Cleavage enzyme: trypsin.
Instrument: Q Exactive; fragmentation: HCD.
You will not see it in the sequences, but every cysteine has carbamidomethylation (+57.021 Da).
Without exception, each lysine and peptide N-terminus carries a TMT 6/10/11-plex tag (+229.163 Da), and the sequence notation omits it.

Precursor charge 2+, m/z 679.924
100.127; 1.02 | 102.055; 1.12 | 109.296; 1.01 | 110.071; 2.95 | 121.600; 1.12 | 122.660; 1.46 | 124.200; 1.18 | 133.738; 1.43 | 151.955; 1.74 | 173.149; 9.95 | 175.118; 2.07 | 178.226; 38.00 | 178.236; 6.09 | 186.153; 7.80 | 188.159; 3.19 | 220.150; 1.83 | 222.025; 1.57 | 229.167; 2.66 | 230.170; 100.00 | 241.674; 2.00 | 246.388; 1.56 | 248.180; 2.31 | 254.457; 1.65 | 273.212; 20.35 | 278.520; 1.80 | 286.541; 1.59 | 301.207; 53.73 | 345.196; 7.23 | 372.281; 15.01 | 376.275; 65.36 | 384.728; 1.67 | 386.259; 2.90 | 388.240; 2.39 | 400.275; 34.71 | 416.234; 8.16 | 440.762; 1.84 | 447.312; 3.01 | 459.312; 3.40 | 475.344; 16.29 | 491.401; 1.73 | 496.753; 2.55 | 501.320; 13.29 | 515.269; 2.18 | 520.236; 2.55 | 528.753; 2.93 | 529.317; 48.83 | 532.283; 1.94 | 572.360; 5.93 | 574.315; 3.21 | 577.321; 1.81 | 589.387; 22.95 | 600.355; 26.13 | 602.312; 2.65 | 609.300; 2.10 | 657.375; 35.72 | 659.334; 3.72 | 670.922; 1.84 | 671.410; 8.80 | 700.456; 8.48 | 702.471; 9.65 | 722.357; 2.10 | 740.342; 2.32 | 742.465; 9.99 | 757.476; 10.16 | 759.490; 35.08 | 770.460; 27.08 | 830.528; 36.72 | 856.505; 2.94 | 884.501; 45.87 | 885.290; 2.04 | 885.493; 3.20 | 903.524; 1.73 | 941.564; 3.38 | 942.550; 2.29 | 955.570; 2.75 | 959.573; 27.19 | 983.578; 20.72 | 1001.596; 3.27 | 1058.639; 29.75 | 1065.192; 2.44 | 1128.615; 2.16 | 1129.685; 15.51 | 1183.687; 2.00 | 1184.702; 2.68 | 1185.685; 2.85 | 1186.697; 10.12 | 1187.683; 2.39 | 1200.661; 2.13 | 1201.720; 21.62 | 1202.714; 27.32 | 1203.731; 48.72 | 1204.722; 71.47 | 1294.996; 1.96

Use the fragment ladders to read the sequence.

The precursor at m/z 679.924, charge 2+, has a neutral mass of 1357.833 Da.

y-ion ladder, read starting at the C-terminus, from H2O plus a proton (19.018):
y1 376.275: +357.257 = K(+229.16)
y2 475.344: +99.069 = V
y3 589.387: +114.043 = N
y4 702.471: +113.084 = L/I
y5 759.490: +57.019 = G
y6 830.528: +71.038 = A
y7 959.573: +129.045 = E
y8 1058.639: +99.066 = V
MH+ minus the last y ion: 300.20 = A with the terminal +229.16

b-ion series, N-terminus onward, starting at 1.007 (a proton):
b1 301.207: +300.200 = A with the terminal +229.16
b2 400.275: +99.068 = V
b3 529.317: +129.042 = E
b4 600.355: +71.038 = A
b5 657.375: +57.020 = G
b6 770.460: +113.085 = L/I
b7 884.501: +114.041 = N
b8 983.578: +99.077 = V
Delta (MH+ - H2O - last b): 357.25 = K(+229.16)

The match is the peptide AVEAGLNVK. Its calculated mass is 1357.833 Da. The masses do not tell L from I, so that choice is not read from the ladders.

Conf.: firm
Fragment assignments:
cleaved tag	230.170
y1	376.275
b1	301.207
b3	529.317
b7	884.501
y6	830.528
b5	657.375
y5	759.490
b2	400.275
y8	1058.639
y7	959.573
b6	770.460
b4	600.355
y3	589.387
b8	983.578
a1	273.212
y2	475.344
a2	372.281
a3	501.320
y5-17	742.465
y4	702.471
precursor-17^2	671.410
y3-17	572.360
y7-18	941.564
a7	856.505
a8	955.570
y7-17	942.550
precursor-18^2	670.922
imm(E)	102.055